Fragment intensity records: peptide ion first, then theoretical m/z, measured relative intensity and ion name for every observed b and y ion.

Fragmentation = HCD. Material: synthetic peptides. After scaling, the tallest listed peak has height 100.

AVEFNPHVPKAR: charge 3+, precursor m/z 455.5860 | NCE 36
918.53 7 (y8),
804.48 46 (y7),
707.43 19 (y6),
597.82 5 (y10^2),
570.37 43 (y5),
533.30 2 (y9^2),
471.30 100 (y4),
459.77 3 (y8^2),
402.75 29 (y7^2),
374.25 2 (y3),
354.22 15 (y6^2),
246.16 3 (y2),
175.12 15 (y1),
171.11 16 (b2)

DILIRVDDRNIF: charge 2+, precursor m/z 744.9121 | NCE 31
940.51 31 (b8),
878.44 9 (y7),
825.48 60 (b7),
779.37 6 (y6),
710.46 4 (b6),
687.40 100 (y11^2),
664.34 64 (y5),
662.37 18 (b11^2),
630.86 6 (y10^2),
611.39 6 (b5),
605.83 22 (b10^2),
574.31 3 (y9^2),
549.31 44 (y4),
548.81 17 (b9^2),
517.77 4 (y8^2),
455.29 3 (b4),
342.20 17 (b3),
279.17 3 (y2),
229.12 14 (b2),
166.09 4 (y1)

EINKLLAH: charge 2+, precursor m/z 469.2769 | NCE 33
711.44 2 (b6),
695.42 15 (y6),
598.36 2 (b5),
581.38 6 (y5),
453.28 11 (y4),
404.76 3 (y7^2),
357.18 2 (b3),
348.21 4 (y6^2),
340.20 12 (y3),
243.13 4 (b2),
227.11 19 (y2),
156.08 100 (y1)

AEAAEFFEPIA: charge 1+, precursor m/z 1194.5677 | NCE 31
895.38 12 (b8),
766.34 18 (b7),
619.27 50 (b6),
472.20 41 (b5),
429.23 9 (y4),
343.16 33 (b4),
300.19 85 (y3),
272.12 100 (b3),
203.14 29 (y2),
201.09 53 (b2)

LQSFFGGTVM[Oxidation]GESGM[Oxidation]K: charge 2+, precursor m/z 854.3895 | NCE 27
1466.63 43 (y14),
1379.60 16 (y13),
1270.58 2 (b12),
1232.53 48 (y12),
1141.53 1 (b11),
1085.46 79 (y11),
1084.51 2 (b10),
1028.44 24 (y10),
971.42 10 (y9),
937.48 1 (b9),
870.37 14 (y8),
838.41 2 (b8),
797.85 4 (y15^2),
771.30 24 (y7),
737.36 2 (b7),
733.82 6 (y14^2),
690.30 4 (y13^2),
680.34 2 (b6),
624.27 27 (y6),
623.32 6 (b5),
616.77 13 (y12^2),
567.24 4 (y5),
543.23 1 (y11^2),
476.25 8 (b4),
438.20 25 (y4),
351.17 9 (y3),
329.18 40 (b3),
294.15 6 (y2),
242.15 100 (b2),
147.11 5 (y1)

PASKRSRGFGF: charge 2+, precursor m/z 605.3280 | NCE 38
1112.60 7 (y10),
1041.56 5 (y9),
826.43 7 (y7),
670.33 56 (y6),
627.36 6 (b6),
583.30 17 (y5),
556.80 37 (y10^2),
540.33 12 (b5),
522.79 67 (b10^2),
521.28 26 (y9^2),
494.28 12 (b9^2),
477.77 27 (y8^2),
420.74 24 (b8^2),
413.72 10 (y7^2),
392.23 56 (b7^2),
384.22 12 (b4),
370.18 4 (y3),
256.13 37 (b3),
223.11 44 (y2),
169.10 100 (b2),
166.09 43 (y1)

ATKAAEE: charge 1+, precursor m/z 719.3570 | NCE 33
572.30 76 (b6),
547.27 49 (y5),
443.26 87 (b5),
372.22 100 (b4),
301.19 25 (b3),
148.06 11 (y1)

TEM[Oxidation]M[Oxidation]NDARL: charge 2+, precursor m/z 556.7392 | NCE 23
1011.42 1 (y8),
882.38 47 (y7),
825.28 2 (b7),
754.24 14 (b6),
735.35 23 (y6),
639.21 3 (b5),
588.31 11 (y5),
525.17 3 (b4),
506.22 15 (y8^2),
491.19 27 (b8^2),
474.27 7 (y4),
441.69 100 (y7^2),
378.13 9 (b3),
359.24 24 (y3),
288.20 8 (y2),
231.10 29 (b2),
132.10 1 (y1)

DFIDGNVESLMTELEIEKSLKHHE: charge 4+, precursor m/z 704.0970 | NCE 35
1362.74 2 (y11),
1249.65 5 (y10),
1219.60 5 (y21^2),
1120.61 7 (y9),
1076.55 11 (y18^2),
1032.50 3 (b18^2),
1027.02 46 (y17^2),
1007.53 10 (y8),
962.50 45 (y16^2),
918.98 14 (y15^2),
878.48 10 (y7),
862.44 45 (y14^2),
796.92 50 (y13^2),
761.35 9 (b7),
750.39 13 (y6),
746.39 13 (y12^2),
681.87 16 (y11^2),
663.36 4 (y5),
662.28 7 (b6),
625.33 7 (y10^2),
575.29 3 (y14^3),
560.81 6 (y9^2),
550.27 10 (y4),
531.61 2 (y13^3),
504.27 2 (y8^2),
491.21 3 (b4),
439.75 3 (y7^2),
422.18 32 (y3),
376.19 14 (b3),
285.12 57 (y2),
263.10 100 (b2),
148.06 21 (y1)

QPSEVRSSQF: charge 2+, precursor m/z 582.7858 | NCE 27
939.45 88 (y8),
871.43 6 (b8),
852.42 19 (y7),
723.38 56 (y6),
624.31 75 (y5),
518.76 25 (y9^2),
500.25 31 (b9^2),
294.14 19 (y2),
166.09 100 (y1)

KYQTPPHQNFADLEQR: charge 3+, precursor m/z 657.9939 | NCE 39
1354.65 32 (y11),
1257.60 12 (y10),
1120.54 48 (y9),
992.48 60 (y8),
878.44 44 (y7),
852.44 12 (b7),
731.37 44 (y6),
726.35 56 (y12^2),
715.38 16 (b6),
660.33 28 (y5),
629.30 32 (y10^2),
545.30 92 (y4),
521.27 32 (b4),
432.22 12 (y3),
303.18 64 (y2),
292.17 16 (b2),
175.12 100 (y1)

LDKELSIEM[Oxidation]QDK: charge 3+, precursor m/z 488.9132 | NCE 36
1108.52 12 (y9),
979.48 12 (y8),
866.39 24 (y7),
799.46 4 (b7),
779.36 29 (y6),
686.37 44 (b6),
666.28 100 (y5),
618.81 4 (y10^2),
599.34 14 (b5),
537.23 61 (y4),
486.26 52 (b4),
390.20 33 (y3),
357.21 17 (b3),
262.14 39 (y2),
229.12 18 (b2),
147.11 29 (y1)